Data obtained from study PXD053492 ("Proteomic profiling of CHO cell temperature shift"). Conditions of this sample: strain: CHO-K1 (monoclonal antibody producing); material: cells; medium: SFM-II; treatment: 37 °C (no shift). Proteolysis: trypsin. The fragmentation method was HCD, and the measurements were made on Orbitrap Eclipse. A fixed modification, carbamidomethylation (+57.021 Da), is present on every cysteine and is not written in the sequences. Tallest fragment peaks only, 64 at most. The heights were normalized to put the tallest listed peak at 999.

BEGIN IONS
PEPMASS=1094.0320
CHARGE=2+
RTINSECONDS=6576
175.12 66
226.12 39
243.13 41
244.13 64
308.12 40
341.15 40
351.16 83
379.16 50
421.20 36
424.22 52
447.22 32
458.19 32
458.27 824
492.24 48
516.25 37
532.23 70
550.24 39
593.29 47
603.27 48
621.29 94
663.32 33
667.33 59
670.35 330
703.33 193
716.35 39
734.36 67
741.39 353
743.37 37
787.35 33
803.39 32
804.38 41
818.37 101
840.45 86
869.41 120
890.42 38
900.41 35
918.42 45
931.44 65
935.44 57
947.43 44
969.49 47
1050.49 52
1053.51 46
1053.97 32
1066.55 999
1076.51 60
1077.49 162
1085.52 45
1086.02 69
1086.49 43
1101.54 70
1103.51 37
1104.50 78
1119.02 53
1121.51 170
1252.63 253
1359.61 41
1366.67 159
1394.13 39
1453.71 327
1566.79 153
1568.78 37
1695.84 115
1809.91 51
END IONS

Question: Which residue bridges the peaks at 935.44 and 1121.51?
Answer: The match is tryptophan (W): gap 186.07, residue mass 186.08.

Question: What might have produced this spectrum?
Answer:
#1 ASGYLELSNWPEVAPDPSVR: high, 99%

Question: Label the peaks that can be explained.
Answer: 175.12 (y1), 458.27 (y4), 670.35 (y6), 741.39 (y7), 840.45 (y8), 969.49 (y9), 1066.55 (y10), 1252.63 (y11), 1366.67 (y12), 1453.71 (y13), 1566.79 (y14), 1695.84 (y15), 379.16 (b4), 492.24 (b5), 621.29 (b6), 734.36 (b7), 935.44 (b9), 1121.51 (b10), 603.27 (b6-H2O), 716.35 (b7-H2O), 803.39 (b8-H2O), 918.42 (b9-NH3), 1103.51 (b10-H2O), 1104.50 (b10-NH3), 351.16 (a4), 593.29 (a6), 1085.52 (precursor-NH3^2+), 243.13 (internal LE), 308.12 (internal SGY), 421.20 (internal SGYL), 1086.02 (precursor-NH3^2+ isotope)